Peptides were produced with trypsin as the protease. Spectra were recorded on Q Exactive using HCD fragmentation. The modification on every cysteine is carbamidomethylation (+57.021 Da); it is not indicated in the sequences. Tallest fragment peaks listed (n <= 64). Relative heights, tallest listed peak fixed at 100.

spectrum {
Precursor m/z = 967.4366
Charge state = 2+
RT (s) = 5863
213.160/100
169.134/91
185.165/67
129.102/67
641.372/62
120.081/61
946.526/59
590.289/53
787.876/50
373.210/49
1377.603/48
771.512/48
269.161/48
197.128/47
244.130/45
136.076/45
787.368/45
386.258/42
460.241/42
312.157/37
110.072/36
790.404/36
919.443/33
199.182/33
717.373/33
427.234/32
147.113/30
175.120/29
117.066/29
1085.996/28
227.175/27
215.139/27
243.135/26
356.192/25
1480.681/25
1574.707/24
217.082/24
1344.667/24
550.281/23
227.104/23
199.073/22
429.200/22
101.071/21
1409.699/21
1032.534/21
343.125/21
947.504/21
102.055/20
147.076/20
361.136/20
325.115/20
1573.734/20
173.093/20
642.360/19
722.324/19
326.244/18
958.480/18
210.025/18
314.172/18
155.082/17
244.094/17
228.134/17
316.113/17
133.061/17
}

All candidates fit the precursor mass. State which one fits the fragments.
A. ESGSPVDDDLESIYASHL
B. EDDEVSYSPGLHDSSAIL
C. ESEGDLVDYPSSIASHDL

The answer is A.

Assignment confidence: confident, 99%
Explained peaks: 102.055 a1+; 110.072 H immonium; 136.076 Y immonium; 199.073 b2-H2O+; 217.082 b2+; 269.161 y2+; 312.157 internal-PVD; 343.125 b4-H2O+; 356.192 y3+; 361.136 b4+; 427.234 y4+; 590.289 y5+; 787.368 y14++; 787.876 y14++ M+1; 790.404 y7+; 919.443 y8+; 1032.534 y9+; 1377.603 y12+; 1573.734 y14+